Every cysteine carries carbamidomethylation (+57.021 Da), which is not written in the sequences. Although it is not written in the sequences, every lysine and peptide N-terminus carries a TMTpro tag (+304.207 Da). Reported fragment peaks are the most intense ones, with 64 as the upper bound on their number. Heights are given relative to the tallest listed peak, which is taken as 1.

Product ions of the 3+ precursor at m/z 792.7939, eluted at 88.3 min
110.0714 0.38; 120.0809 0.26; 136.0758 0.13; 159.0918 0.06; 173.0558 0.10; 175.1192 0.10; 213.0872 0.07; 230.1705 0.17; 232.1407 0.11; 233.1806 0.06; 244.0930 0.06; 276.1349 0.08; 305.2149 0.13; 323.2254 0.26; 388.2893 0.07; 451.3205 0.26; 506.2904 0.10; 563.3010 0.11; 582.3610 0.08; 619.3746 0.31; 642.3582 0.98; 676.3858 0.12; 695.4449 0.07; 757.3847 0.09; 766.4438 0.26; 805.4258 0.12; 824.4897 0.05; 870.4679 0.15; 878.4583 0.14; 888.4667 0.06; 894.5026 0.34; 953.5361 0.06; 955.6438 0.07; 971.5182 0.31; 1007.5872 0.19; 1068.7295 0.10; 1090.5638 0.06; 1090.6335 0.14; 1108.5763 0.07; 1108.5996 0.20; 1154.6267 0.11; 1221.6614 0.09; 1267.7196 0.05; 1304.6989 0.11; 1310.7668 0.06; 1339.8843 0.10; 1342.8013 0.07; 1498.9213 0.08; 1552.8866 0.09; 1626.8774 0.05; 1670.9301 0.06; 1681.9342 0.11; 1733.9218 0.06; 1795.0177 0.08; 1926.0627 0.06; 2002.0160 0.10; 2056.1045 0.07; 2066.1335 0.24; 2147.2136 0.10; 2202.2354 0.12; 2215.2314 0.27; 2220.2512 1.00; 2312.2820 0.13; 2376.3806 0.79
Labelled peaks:
451.3205 → y1
582.3610 → y2
695.4449 → y3
824.4897 → y4
953.5361 → y5
1498.9213 → y7
878.4583 → b5
1310.7668 → b6
1552.8866 → b8
1681.9342 → b9
1795.0177 → b10
1926.0627 → b11
2376.3806 → p
136.0758 → Imm-Y
305.2149 → tag ion
Best match: Q[-17.0265]AYIDKLEELMK
Confidence: 0.35
Competing matches: none
Neutral mass: 2375.360 Da

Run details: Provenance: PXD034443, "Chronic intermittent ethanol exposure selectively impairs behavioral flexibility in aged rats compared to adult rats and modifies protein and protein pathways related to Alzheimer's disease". Taxon: Rattus norvegicus. Sample conditions: material: hippocampus; time: young adult (8 weeks old at start); tmt mix: ethanol gavage and water gavage rats; fraction: 10. Digestion was done with trypsin. Instrument used: Q Exactive HF.